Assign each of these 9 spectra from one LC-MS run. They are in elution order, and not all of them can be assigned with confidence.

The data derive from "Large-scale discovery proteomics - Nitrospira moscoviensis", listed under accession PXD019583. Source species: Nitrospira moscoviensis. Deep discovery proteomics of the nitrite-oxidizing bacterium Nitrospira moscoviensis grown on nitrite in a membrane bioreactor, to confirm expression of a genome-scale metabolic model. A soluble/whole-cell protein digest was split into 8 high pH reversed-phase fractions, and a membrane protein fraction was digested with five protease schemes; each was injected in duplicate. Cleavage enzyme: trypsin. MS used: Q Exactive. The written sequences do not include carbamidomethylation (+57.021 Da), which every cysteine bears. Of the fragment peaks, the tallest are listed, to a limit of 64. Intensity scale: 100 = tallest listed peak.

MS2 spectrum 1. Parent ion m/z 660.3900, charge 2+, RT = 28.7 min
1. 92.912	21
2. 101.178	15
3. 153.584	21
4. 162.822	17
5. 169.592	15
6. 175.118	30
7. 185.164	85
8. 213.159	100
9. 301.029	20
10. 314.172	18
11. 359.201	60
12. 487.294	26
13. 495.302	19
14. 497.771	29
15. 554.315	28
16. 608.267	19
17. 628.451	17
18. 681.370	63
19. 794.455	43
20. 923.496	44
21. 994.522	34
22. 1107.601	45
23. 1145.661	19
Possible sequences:
#1 VLLAELGHKPSR (secure)
Peak labels: 175.118 [y1], 185.164 [a2], 213.159 [b2], 359.201 [y3], 487.294 [y4], 497.771 [y9++], 554.315 [y10++], 681.370 [y6], 794.455 [y7], 923.496 [y8], 994.522 [y9], 1145.661 [b11]

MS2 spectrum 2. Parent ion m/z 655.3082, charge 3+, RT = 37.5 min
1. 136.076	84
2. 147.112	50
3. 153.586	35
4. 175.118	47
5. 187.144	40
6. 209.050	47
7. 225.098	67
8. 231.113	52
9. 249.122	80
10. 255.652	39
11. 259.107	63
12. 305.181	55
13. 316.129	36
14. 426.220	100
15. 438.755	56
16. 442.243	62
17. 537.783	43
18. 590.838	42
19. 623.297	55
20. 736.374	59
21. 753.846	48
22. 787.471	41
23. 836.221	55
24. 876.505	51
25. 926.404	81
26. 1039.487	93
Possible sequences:
#1 ITGWCAHVIEQQDHNR (probable)
Peak labels: 175.118 [y1], 187.144 [a2], 426.220 [y3], 753.846 [y12++], 926.404 [y7], 1039.487 [y8]

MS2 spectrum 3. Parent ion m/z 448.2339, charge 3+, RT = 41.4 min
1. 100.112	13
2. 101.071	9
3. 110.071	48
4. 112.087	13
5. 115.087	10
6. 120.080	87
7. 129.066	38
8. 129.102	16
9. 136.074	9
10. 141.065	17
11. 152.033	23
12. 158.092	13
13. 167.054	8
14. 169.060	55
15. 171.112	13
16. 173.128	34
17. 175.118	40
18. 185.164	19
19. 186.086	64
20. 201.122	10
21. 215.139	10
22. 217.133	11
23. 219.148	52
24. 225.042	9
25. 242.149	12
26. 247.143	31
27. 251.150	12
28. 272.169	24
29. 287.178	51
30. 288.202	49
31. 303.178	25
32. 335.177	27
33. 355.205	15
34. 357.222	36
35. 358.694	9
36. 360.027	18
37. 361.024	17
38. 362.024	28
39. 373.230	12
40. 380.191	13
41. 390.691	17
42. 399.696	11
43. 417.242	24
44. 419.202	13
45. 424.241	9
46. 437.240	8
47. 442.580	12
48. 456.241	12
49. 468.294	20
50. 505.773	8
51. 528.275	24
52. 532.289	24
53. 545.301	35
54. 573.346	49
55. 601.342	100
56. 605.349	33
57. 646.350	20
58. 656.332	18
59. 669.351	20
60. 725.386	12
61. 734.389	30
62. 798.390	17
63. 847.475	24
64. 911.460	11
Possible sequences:
#1 GQFVIEHIM[+15.9949]PR (secure)
Peak labels: 101.071 [Imm-Q], 110.071 [Imm-H], 112.087 [Imm-R-NH3], 120.080 [Imm-F], 158.092 [a2], 169.060 [b2-NH3], 175.118 [y1], 186.086 [b2], 272.169 [y2], 303.178 [y5-CH4SO++], 335.177 [y5++], 355.205 [y3-CH4SO], 380.191 [int IEH], 390.691 [y6-H2O++], 399.696 [y6++], 419.202 [y3], 424.241 [y7-CH4SO++], 456.241 [y7++], 468.294 [y4-CH4SO], 505.773 [y8++], 528.275 [b5-NH3], 532.289 [y4], 545.301 [b5], 605.349 [y5-CH4SO], 656.332 [b6-H2O], 669.351 [y5], 734.389 [y6-CH4SO], 798.390 [y6], 847.475 [y7-CH4SO], 911.460 [y7]
Further peaks fit a co-eluting peptide: SLRPFPTQELR (3+, m/z 448.58): 201.122 [b2], 288.202 [y2], 357.222 [b3], 417.242 [y3], 601.342 [b5], 646.350 [y5]

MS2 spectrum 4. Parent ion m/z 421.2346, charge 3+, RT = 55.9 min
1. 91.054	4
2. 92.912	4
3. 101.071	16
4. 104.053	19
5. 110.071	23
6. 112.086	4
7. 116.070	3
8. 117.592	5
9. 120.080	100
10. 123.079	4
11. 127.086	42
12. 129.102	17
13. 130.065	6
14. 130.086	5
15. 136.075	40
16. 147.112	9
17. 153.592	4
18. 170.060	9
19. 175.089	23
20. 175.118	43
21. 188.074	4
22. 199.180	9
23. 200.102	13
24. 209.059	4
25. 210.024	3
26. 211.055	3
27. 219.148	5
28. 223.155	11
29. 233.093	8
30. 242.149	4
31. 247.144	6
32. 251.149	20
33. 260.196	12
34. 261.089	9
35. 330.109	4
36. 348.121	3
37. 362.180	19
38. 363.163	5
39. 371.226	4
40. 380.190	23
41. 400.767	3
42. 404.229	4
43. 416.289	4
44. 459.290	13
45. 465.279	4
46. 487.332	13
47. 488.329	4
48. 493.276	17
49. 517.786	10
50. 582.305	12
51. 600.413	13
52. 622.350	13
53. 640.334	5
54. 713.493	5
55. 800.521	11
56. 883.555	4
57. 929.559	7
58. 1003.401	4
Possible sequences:
#1 HLEIFYAQLK (secure)
Peak labels: 101.071 [Imm-Q], 110.071 [Imm-H], 120.080 [Imm-F], 129.102 [y1-H2O], 130.086 [y1-NH3], 136.075 [Imm-Y], 147.112 [y1], 200.102 [int AQ], 223.155 [a2], 242.149 [int QL], 247.144 [b4++], 251.149 [b2], 260.196 [y2], 362.180 [b3-H2O], 363.163 [int YAQ], 371.226 [y3-NH3], 380.190 [b3], 459.290 [y4], 465.279 [a4], 493.276 [b4], 622.350 [y5], 640.334 [b5]

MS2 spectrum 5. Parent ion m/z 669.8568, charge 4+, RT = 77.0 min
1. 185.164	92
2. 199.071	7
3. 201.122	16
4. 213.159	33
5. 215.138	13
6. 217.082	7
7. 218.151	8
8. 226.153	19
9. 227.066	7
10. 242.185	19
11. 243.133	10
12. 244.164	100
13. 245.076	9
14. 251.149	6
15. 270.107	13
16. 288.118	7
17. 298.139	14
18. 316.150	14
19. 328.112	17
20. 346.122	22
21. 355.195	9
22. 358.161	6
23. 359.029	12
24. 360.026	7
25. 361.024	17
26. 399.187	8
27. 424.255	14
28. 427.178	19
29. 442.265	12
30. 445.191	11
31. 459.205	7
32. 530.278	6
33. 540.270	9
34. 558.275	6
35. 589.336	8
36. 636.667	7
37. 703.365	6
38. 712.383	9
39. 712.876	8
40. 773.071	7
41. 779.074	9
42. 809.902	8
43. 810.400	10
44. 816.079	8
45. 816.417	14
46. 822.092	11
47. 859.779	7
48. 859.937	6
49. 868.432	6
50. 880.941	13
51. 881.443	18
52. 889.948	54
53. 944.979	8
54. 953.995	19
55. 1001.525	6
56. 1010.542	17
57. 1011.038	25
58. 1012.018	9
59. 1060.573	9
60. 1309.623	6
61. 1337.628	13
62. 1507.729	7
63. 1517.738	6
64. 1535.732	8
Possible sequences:
#1 VLEDTVLKPEETRVETFTFPTPK (secure)
Peak labels: 185.164 [a2], 199.071 [int DT-H2O], 201.122 [int TV], 213.159 [b2], 215.138 [int LE-CO], 217.082 [int DT], 226.153 [y2-H2O], 227.066 [int ED-H2O], 242.185 [int LK], 243.133 [int LE], 244.164 [y2], 245.076 [int ED], 298.139 [int DTV-H2O], 316.150 [int DTV], 328.112 [int EDT-H2O], 346.122 [int EDT], 355.195 [int KPE], 358.161 [int LED], 424.255 [y4-H2O], 442.265 [y4], 445.191 [int EDTV], 459.205 [int LEDT], 530.278 [a5], 540.270 [b5-H2O], 558.275 [b5], 589.336 [y5], 712.383 [y12++], 779.074 [y20+++], 822.092 [y21+++], 859.779 [y22+++], 880.941 [y15-H2O++], 881.443 [y15-NH3++], 889.948 [y15++], 953.995 [y16++], 1001.525 [y17-H2O++], 1010.542 [y17++], 1011.038 [y17++ isotope]

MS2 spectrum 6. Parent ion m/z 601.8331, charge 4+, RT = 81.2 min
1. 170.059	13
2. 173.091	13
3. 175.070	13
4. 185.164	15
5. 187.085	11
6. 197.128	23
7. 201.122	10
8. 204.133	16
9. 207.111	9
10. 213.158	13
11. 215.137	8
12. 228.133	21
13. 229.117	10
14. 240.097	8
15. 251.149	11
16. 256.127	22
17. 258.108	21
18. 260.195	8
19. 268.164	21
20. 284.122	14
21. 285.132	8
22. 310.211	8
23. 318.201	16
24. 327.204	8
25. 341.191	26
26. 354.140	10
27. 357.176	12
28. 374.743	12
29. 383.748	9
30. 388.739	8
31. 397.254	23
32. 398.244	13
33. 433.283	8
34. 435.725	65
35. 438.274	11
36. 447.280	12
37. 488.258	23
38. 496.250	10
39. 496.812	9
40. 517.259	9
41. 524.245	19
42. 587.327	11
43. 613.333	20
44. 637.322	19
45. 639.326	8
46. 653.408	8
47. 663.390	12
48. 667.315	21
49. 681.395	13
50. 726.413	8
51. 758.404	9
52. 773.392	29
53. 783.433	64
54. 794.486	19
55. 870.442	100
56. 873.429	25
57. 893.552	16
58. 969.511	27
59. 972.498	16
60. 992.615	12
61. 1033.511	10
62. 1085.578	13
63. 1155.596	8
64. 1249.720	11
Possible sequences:
#1 EKRPAVIVVQEWWGLTDHIK (secure)
Peak labels: 260.195 [y2], 268.164 [int PAV], 327.204 [int VVQ], 354.140 [int TDH], 357.176 [int VQE], 388.739 [b7-H2O++], 397.254 [y3], 438.274 [b8-H2O++], 447.280 [b8++], 496.812 [b9++], 613.333 [y5], 653.408 [a6], 663.390 [b6-H2O], 681.395 [b6], 726.413 [y6], 783.433 [y7], 794.486 [b7], 893.552 [b8], 969.511 [y8], 992.615 [b9], 1155.596 [y9], 1249.720 [b11]
Further peaks fit a co-eluting peptide: SSVEQKVDVLLTAYPGEVFHGK (4+, m/z 601.57): 175.070 [b2], 204.133 [y2], 341.191 [y3], 488.258 [y4], 587.327 [y5], 758.404 [b7], 773.392 [y7], 870.442 [y8], 873.429 [b8], 972.498 [b9], 1033.511 [y9], 1085.578 [b10]

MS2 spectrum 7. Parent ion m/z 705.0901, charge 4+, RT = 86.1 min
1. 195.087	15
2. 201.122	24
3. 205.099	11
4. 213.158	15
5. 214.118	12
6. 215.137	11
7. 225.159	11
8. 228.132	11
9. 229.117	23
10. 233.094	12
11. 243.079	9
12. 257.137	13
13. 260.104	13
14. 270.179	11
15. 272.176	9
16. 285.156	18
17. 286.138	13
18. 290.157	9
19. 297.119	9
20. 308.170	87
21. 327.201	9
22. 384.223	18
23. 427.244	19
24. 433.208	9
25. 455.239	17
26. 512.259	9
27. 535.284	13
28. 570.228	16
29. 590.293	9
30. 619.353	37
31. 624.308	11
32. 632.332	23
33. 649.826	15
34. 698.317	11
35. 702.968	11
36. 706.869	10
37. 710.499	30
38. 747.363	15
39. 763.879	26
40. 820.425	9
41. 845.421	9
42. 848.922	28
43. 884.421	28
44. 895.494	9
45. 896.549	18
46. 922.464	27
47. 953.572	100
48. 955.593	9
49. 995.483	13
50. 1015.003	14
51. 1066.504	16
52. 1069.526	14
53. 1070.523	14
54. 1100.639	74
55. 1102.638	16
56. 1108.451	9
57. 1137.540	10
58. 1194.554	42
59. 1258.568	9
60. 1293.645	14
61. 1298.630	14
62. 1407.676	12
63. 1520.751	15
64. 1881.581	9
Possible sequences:
#1 GLVEMMQGQFGLDITQGKHDEGASLR (probable)
Peak labels: 270.179 [b3], 286.138 [int GLD], 433.208 [int FGLD], 512.259 [b5-H2O], 590.293 [y11-H2O++], 632.332 [y6], 649.826 [y12++], 747.363 [y7], 763.879 [y14++], 820.425 [y15++], 848.922 [y16++], 884.421 [y8], 922.464 [y17++], 995.483 [y9-NH3], 1015.003 [y19++], 1069.526 [y10], 1070.523 [y20-NH3++], 1298.630 [y12]
Further peaks fit a co-eluting peptide: IVGGVAVINVGAATETEMKEK (3+, m/z 706.05): 213.158 [b2], 327.201 [b4], 535.284 [y4], 1066.504 [y9], 1137.540 [y10], 1194.554 [y11], 1407.676 [y13], 1520.751 [y14]

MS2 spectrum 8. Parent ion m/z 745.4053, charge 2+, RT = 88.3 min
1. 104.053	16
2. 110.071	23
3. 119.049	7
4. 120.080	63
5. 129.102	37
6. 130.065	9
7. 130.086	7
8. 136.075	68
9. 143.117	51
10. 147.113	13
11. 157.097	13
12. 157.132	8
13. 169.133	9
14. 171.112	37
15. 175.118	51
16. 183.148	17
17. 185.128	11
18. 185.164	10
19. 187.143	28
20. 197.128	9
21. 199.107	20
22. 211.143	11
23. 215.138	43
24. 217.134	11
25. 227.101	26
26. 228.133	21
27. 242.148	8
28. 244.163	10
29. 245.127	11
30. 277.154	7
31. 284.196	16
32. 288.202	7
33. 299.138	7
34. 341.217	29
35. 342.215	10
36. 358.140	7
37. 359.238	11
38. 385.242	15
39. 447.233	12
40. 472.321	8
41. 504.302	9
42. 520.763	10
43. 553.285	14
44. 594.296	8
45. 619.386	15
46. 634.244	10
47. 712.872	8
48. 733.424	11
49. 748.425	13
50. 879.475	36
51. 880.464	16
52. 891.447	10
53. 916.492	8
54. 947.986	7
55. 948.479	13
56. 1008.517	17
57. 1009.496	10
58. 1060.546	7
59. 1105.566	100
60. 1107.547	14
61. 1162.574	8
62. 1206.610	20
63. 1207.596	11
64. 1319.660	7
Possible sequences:
#1 GIITPEMEFIAIR (secure)
Peak labels: 104.053 [Imm-M], 120.080 [Imm-F], 143.117 [a2], 157.132 [int IA-CO], 171.112 [b2], 175.118 [y1], 185.128 [int IA], 187.143 [int IT-CO], 197.128 [int IT-H2O], 199.107 [int TP], 215.138 [int IT], 227.101 [int PE], 284.196 [b3], 288.202 [y2], 342.215 [y3-NH3], 358.140 [int PEM], 359.238 [y3], 385.242 [b4], 472.321 [y4], 553.285 [y9++], 619.386 [y5], 748.425 [y6], 879.475 [y7], 1008.517 [y8], 1105.566 [y9], 1206.610 [y10]

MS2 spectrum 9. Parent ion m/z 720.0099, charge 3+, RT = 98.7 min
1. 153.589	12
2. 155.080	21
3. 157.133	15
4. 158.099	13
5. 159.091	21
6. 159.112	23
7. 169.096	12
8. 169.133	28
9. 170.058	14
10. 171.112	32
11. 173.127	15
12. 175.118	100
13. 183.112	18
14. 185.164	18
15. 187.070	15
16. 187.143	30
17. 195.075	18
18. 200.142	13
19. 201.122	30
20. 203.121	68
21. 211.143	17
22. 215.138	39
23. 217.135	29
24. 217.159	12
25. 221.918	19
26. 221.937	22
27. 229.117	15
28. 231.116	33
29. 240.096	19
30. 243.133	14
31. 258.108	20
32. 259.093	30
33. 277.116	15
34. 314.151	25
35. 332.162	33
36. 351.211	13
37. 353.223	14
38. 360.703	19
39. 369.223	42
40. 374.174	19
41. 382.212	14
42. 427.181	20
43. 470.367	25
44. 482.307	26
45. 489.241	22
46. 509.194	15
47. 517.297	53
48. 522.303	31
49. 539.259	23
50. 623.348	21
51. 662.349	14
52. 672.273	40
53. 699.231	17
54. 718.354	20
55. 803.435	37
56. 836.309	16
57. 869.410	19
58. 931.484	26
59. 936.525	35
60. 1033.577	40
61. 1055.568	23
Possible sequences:
#1 MVTLMESIEEQM[+15.9949]PTSLFR (favoured)
#2 MVTLM[+15.9949]ESIEEQMPTSLFR (outside chance)
Peak labels (first sequence): 175.118 [y1], 203.121 [a2], 231.116 [b2], 314.151 [b3-H2O], 332.162 [b3], 360.703 [y6++], 374.174 [int LME], 489.241 [y8-H2O++], 522.303 [y4], 623.348 [y5], 803.435 [y7-CH4SO]